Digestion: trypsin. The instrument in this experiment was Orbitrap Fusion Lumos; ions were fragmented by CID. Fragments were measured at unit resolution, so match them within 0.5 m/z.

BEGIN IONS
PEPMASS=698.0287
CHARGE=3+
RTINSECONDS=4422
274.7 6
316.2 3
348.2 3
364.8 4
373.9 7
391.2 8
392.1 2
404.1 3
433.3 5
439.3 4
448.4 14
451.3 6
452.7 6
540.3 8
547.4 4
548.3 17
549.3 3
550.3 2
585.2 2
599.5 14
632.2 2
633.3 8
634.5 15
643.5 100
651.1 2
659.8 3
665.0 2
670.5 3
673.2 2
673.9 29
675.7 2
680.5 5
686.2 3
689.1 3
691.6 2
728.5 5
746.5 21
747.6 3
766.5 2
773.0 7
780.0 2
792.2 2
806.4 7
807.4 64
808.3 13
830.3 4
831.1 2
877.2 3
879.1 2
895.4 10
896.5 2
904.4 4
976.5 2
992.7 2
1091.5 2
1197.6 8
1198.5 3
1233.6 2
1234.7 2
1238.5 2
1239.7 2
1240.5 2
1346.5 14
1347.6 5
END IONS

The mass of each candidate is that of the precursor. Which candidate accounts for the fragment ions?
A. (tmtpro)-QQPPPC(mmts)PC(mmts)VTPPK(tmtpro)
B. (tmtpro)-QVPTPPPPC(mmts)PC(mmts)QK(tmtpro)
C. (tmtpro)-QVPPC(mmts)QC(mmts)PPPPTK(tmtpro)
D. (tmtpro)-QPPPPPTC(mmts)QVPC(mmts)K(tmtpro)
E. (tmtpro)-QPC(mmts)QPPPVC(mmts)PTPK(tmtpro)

(tmtpro)-QPC(mmts)QPPPVC(mmts)PTPK(tmtpro) (E).

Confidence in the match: confident
Annotation: y2²⁺ at 274.7; y4²⁺ at 373.9; y5²⁺ at 448.4; y1 at 451.3; y2 at 548.3; y2 isotope at 549.3; b8²⁺ at 599.5; y9-H2O²⁺ at 634.5; y9²⁺ at 643.5; b9²⁺ at 673.9; y4-H2O at 728.5; y4 at 746.5; y4 isotope at 747.6; b4 at 807.4; b4 isotope at 808.3; y5 at 895.4; y5 isotope at 896.5; b5 at 904.4; y7 at 1091.5; b8 at 1197.6; b8 isotope at 1198.5; b9 at 1346.5; b9 isotope at 1347.6